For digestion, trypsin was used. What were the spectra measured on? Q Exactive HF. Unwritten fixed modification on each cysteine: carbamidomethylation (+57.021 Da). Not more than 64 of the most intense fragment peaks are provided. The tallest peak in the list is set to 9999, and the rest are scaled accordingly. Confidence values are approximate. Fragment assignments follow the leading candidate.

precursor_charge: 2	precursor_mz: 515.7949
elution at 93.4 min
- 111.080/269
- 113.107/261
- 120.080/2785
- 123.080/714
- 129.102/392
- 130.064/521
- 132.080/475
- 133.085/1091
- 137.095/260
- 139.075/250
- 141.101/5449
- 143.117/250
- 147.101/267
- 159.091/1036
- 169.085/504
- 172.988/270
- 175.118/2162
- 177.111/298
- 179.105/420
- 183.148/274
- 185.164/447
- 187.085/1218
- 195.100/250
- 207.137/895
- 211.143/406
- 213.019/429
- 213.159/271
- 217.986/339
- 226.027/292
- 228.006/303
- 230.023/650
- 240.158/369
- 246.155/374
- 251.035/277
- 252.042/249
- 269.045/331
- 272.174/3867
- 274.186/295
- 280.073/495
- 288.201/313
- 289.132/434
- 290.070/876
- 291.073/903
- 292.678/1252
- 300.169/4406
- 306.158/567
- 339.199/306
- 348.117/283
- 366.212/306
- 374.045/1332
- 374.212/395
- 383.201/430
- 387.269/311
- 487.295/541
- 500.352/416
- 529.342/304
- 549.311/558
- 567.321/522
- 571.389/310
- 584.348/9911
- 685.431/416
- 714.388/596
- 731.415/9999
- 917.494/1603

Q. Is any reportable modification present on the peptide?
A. No modifications to list.

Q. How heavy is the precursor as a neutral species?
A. Take the m/z, subtract 1.00728, multiply what remains by 2, and you get 1029.575 Da.

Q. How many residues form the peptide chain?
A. 8 amino acid residues.

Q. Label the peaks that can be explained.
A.
| m/z | ion |
|---|---|
| 175.118 | y1 |
| 246.155 | y2 |
| 374.212 | y3 |
| 487.295 | y4 |
| 584.348 | y5 |
| 292.678 | y5^2+ |
| 731.415 | y6 |
| 366.212 | y6^2+ |
| 917.494 | y7 |
| 300.169 | b2 |
| 567.321 | y5-NH3 |
| 714.388 | y6-NH3 |
| 272.174 | a2 |
| 183.148 | internal-PL-CO |
| 211.143 | internal-PL |
| 339.199 | internal-PLQ |
| 120.080 | imm. F |
| 159.091 | imm. W |

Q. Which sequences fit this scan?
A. IWFPLQAR
Assignment confidence: 0.99

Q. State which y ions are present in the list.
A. y1, y2, y3, y4, y5, y6 and y7.